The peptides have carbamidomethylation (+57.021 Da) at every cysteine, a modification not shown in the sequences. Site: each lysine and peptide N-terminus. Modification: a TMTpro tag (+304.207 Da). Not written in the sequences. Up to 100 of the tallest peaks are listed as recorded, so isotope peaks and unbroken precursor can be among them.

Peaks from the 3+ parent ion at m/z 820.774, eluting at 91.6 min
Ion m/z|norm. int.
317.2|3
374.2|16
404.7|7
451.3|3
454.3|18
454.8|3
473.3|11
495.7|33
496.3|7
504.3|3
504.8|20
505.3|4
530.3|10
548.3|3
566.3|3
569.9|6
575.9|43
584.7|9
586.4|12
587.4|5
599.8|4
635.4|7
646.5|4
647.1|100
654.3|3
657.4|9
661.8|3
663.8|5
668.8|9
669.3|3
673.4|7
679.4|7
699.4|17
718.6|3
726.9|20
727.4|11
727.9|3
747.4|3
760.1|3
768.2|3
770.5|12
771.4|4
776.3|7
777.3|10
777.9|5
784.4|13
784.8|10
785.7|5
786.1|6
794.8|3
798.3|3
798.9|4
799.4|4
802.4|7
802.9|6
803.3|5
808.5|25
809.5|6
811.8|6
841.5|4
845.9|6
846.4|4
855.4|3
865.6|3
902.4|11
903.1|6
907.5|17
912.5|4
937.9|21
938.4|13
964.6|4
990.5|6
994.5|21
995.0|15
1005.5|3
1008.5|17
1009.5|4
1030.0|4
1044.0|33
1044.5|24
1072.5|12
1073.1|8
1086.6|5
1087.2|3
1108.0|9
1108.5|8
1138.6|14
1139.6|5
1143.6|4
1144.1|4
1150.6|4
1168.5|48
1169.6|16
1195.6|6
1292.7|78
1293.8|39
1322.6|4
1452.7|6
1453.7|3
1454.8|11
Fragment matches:
* 317.2 = y3
* 374.2 = y4
* 451.3 = a2
* 454.3 = b6^2+
* 473.3 = y5
* 504.8 = b7^2+
* 548.3 = b3-H2O
* 566.3 = b3
* 569.9 = y12^2+
* 586.4 = y6
* 587.4 = y6 iso1
* 647.1 = y14^2+
* 657.4 = y7
* 679.4 = b4
* 726.9 = y15^2+
* 770.5 = y8
* 771.4 = y8 iso1
* 777.3 = y16^2+
* 808.5 = b5
* 809.5 = b5 iso1
* 841.5 = y9
* 845.9 = b14^2+
* 902.4 = b15^2+
* 907.5 = b6
* 912.5 = y10
* 937.9 = b16^2+
* 990.5 = b7-H2O
* 994.5 = b17^2+
* 1008.5 = b7
* 1009.5 = b7 iso1
* 1044.0 = b18^2+
* 1072.5 = b19^2+
* 1108.0 = b20^2+
* 1138.6 = y12
* 1139.6 = y12 iso1
* 1143.6 = b21^2+
* 1150.6 = b8-H2O
* 1168.5 = b8
* 1169.6 = b8 iso1
* 1195.6 = y13
* 1292.7 = y14
* 1293.8 = y14 iso1
* 1322.6 = b10
* 1452.7 = y15
* 1453.7 = y15 iso1
Proposed sequence: SSSLEVTCPGPEAALALVGAAR
Estimated probability: 0.99
Share of listed intensity explained: 63%
Backbone bonds with an ion: 18 of 21
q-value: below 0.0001
Protein match: Probable cell division protein WhiA (whiA, A0A291Q574)
Residues: 146-167
Organism: Streptomyces formicae
Residues the ladder does not order: S1-S3, P11-E12

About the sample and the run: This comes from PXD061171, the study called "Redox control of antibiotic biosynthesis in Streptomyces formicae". The sample was prepared from Streptomyces formicae. Digestion: trypsin. These are CID spectra acquired on Orbitrap Eclipse. Fragment tolerance: 0.5 m/z.